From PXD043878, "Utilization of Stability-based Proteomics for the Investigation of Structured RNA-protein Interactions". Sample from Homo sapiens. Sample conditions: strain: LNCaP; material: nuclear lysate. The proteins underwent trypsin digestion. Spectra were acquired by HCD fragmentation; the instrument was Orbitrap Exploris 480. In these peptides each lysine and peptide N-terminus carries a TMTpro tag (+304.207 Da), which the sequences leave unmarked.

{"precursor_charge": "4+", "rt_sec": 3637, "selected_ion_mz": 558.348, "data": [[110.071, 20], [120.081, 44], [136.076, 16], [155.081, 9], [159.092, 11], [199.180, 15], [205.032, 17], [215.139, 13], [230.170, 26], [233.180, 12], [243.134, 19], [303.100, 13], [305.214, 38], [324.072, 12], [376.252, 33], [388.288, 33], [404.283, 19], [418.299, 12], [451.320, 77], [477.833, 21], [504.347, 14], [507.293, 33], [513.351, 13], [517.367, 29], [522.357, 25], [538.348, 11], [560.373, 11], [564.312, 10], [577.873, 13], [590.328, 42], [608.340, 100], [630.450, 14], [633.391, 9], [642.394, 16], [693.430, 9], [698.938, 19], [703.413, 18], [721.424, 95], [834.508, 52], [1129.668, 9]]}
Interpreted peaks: 451.320 -> y1, 522.357 -> y2, 477.833 -> y3^2+, 513.351 -> y4^2+, 577.873 -> y5^2+, 642.394 -> y6^2+, 698.938 -> y7^2+, 376.252 -> b1, 507.293 -> b2, 608.340 -> b3, 721.424 -> b4, 834.508 -> b5, 504.347 -> y2-H2O, 633.391 -> y6-H2O^2+, 590.328 -> b3-H2O, 703.413 -> b4-H2O, 693.430 -> a4, 215.139 -> internal TI, 243.134 -> internal LE, 305.214 -> tag ion
Proposed peptide: AMTILLEEAKAK - very high
Modifications: only the fixed ones
Calculated mass: 2229.3588 Da
Explained intensity: 66%
Bond coverage: 11 of 11
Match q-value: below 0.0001
Observed mass: 2229.363 Da
Order taken from the database: none